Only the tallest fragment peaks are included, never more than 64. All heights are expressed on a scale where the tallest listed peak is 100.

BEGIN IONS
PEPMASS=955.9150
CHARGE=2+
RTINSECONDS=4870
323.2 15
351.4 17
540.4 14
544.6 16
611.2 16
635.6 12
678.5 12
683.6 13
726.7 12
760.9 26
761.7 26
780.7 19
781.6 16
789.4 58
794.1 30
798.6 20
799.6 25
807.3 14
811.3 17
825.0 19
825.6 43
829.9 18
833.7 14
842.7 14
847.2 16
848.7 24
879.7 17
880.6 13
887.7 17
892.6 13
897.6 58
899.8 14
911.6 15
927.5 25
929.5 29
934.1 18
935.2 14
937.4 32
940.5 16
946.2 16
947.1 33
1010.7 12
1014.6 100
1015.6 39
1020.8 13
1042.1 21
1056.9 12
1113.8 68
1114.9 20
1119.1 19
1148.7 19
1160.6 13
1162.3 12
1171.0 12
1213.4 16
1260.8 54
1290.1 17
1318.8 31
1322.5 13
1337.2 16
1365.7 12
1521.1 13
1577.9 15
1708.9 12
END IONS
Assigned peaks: y3 = 351.4, y6 = 683.6, y14^2 = 789.4, y7 or b7 = 798.6, b8-H2O = 879.7, b8 = 897.6, y8 = 927.5, parent-H2O^2 = 947.1, y9 = 1014.6, y9 iso1 = 1015.6, y10 = 1113.8, y10 iso1 = 1114.9, y11 = 1260.8, y13 = 1521.1, y14 = 1577.9
Rank 1: DFAGPYFVSEDNM[Oxidation]AFGK (confidence 99%)
Modifications: oxidation on M13
Chemical formula: C87H119N19O28S
Intensity explained: 39%
Bonds covered: 8 of 16
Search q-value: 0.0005
Protein match: Transmembrane protein 222 (TMEM222, Q9H0R3)
Taxon: Homo sapiens

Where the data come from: Origin (species): Homo sapiens. Conditions of this sample: material: neurons. Proteolytic enzyme: trypsin. Recorded with CID fragmentation (instrument: LTQ Orbitrap Velos). Fragment tolerance: 0.5 m/z.